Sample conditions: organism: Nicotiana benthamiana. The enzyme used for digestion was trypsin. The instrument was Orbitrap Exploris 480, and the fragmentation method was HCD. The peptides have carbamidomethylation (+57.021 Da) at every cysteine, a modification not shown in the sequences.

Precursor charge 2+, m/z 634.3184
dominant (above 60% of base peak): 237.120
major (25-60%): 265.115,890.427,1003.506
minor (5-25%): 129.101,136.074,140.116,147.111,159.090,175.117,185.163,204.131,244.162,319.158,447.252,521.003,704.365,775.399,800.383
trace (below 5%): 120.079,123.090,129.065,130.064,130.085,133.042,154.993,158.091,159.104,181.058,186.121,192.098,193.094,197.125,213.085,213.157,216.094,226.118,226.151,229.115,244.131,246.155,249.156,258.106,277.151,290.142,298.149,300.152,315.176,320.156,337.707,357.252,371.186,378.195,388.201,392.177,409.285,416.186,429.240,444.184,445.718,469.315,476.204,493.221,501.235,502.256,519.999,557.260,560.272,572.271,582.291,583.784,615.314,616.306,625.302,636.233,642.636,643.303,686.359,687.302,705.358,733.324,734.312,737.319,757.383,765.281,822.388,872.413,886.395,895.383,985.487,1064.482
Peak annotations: {"147.111": "y1 +K", "204.131": "y2 +G", "319.158": "y3 +D", "447.252": "y4 +K", "704.365": "y6 +AW", "775.399": "y7 +A", "388.201": "y7++", "890.427": "y8 +D", "445.718": "y8++", "1003.506": "y9 +L", "502.256": "y9++", "583.784": "y10++ +Y", "265.115": "b2 +TY", "378.195": "b3 +L", "493.221": "b4 +D", "1064.482": "b9", "129.101": "y1-H2O", "130.085": "y1-NH3", "186.121": "y2-H2O", "429.240": "y4-H2O", "615.314": "y5-H2O", "616.306": "y5-NH3", "686.359": "y6-H2O", "757.383": "y7-H2O", "872.413": "y8-H2O", "985.487": "y9-H2O", "237.120": "a2", "625.302": "precursor-H2O++", "229.115": "LD internal", "249.156": "YL-CO internal", "258.106": "DAA internal", "277.151": "YL internal", "300.152": "LDA internal", "315.176": "WK internal", "371.186": "LDAA internal", "392.177": "YLD internal", "444.184": "DAAW internal", "136.074": "imm. Y", "159.090": "imm. W"}
Matches:
- TYLDAAWKDGK, confident
Modifications: none
Formula: C58H86N14O18
Theoretical neutral mass: 1266.6245 Da
Matched intensity: 71%
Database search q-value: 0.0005
Residues the ladder does not order: A6-W7